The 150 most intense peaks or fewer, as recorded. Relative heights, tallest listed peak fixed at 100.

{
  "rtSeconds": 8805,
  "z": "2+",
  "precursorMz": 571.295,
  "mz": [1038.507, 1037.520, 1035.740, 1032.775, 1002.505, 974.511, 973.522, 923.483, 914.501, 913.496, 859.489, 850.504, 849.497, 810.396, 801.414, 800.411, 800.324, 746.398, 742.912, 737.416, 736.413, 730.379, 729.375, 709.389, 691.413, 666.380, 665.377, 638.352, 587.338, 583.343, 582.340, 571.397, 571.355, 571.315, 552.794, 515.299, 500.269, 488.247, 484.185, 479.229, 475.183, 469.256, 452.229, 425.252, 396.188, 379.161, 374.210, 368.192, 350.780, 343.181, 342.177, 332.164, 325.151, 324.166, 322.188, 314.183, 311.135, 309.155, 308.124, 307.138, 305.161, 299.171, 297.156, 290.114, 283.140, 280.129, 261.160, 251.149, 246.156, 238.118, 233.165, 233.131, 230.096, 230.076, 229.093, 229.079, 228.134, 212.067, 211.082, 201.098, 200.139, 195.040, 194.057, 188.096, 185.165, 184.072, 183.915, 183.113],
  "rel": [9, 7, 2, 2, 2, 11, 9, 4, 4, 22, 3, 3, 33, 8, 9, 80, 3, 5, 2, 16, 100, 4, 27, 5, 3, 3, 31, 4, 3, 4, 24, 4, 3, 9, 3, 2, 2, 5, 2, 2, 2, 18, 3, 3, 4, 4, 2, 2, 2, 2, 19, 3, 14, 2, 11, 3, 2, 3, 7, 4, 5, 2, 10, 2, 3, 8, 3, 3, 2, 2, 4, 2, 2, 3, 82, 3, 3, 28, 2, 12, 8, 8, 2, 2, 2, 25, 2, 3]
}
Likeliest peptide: NNIAM[Oxidation]LFFR
Match probability: 99%
Mods: oxidation on M5
Elemental formula: C52H80N14O13S
From protein: magnesium chelatase (CT1955, H2VFJ5)
Position in protein: 261-269
Residues the ladder does not order: F8-R9
Explained peaks: {"200.14": "NI-CO internal", "201.10": "a2+", "211.08": "b2-H2O+", "212.07": "b2-NH3+", "228.13": "NI internal", "229.09": "b2+", "230.10": "b2+ isotope", "233.17": "LF-CO internal", "261.16": "LF internal", "299.17": "NIA internal", "305.16": "y2-NH3+", "314.18": "a3+", "322.19": "y2+", "324.17": "b3-H2O+", "325.15": "b3-NH3+", "332.16": "IAM[Oxidation] internal", "342.18": "b3+", "343.18": "b3+ isotope", "396.19": "b4-NH3+", "452.23": "y3-NH3+", "469.26": "y3+", "479.23": "AM[Oxidation]LF internal", "582.34": "y4+", "583.34": "y4+ isotope", "665.38": "y5-CH4SO+", "666.38": "y5-CH4SO+ isotope", "729.38": "y5+", "730.38": "y5+ isotope", "736.41": "y6-CH4SO+", "737.42": "y6-CH4SO+ isotope", "800.41": "y6+", "801.41": "y6+ isotope", "849.50": "y7-CH4SO+", "850.50": "y7-CH4SO+ isotope", "913.50": "y7+", "914.50": "y7+ isotope"}

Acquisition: The biological source of the sample is Chlorobaculum tepidum TLS. Recorded for this sample: material: whole cell lysate; time: 20 hours post incubation. For digestion, trypsin was used. Note that fragmentation was by HCD.